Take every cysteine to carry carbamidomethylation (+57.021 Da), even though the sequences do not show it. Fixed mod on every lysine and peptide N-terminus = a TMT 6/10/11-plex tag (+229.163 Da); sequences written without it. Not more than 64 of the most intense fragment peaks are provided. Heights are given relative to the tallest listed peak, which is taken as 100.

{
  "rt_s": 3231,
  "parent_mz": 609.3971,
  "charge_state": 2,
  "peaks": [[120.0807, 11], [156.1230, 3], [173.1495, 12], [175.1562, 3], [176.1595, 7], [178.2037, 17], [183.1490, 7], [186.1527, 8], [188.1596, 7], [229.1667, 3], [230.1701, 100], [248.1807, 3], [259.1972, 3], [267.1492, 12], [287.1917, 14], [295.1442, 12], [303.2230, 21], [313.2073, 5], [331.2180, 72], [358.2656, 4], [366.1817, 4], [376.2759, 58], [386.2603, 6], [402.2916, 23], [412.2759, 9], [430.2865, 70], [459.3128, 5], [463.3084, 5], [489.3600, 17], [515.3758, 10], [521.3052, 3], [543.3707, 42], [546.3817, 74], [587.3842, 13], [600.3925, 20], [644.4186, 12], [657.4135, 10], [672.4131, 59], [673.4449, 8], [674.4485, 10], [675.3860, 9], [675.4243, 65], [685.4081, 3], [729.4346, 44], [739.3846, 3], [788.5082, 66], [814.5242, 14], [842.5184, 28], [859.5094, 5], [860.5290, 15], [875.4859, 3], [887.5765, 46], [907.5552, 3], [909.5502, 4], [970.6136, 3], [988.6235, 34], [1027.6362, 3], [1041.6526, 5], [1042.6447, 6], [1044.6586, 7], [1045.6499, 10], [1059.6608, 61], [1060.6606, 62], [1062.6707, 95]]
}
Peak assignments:
376.2759,y1 +K
489.3600,y2 +L
546.3817,y3 +G
675.4243,y4 +E
788.5082,y5 +I
887.5765,y6 +V
331.2180,b1 +T
430.2865,b2 +V
543.3707,b3 +I
672.4131,b4 +E
729.4346,b5 +G
842.5184,b6 +L
358.2656,y1-H2O
657.4135,y4-H2O
412.2759,b2-H2O
303.2230,a1
402.2916,a2
515.3758,a3
644.4186,a4
814.5242,a6
600.3925,parent-H2O++
230.1701,cleaved tag
First choice: TVIEGLK
Assignment confidence: 99%
Chemical formula: C50[13C]8H102N10[15N]2O15 | Monoisotopic mass: 1216.7797 Da | Intensity explained: 63% | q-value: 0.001 | Protein's organism: Mus musculus

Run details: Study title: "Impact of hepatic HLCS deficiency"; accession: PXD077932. The sample analysed here came from Mus musculus. Conditions of this sample: run type: fraction series; material: liver; genotype: Hlcs floxed; time: 24 h fasted; tmt mix: eGFP-injected control and iCre-injected Hlcs liver knockout; fraction: 9. Proteins were digested with trypsin. The instrument was Orbitrap Fusion Lumos, and the fragmentation method was HCD.